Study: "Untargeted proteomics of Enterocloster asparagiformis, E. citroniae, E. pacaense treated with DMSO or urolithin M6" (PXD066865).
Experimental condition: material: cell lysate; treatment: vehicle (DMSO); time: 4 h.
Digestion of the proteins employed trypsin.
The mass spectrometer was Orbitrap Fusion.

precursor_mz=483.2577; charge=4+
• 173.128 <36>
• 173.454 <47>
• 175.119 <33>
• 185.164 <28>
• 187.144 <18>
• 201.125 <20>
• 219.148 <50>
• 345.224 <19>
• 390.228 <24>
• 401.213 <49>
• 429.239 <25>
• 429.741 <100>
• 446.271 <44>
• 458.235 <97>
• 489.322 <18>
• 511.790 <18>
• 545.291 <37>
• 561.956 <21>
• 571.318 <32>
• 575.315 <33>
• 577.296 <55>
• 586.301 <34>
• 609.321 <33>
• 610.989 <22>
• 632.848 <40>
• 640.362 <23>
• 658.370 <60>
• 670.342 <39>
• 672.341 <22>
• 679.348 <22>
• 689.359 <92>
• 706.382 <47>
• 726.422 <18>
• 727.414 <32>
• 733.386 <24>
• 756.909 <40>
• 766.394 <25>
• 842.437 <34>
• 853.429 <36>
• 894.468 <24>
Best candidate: VFGNTFLEKDGNKGYIK, 99%
Molecular formula: C89H136N22O26
Error: +1.1 ppm
Bond coverage: 8 of 16
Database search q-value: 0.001
Neutral mass: 1929.002 Da
Stretches of unproven order: G3-N4, L7-E8, G11-K17
Identified fragments: 219.148 [a_2]; 706.382 [y_12^2+]; 632.848 [y_11^2+]; 756.909 [y_13^2+]; 842.437 [y_15^2+]; 390.228 [y_7^2+]; 894.468 [y_8]; 610.989 [y_16^3+]; 561.956 [y_15^3+]; 511.790 [y_9^2+]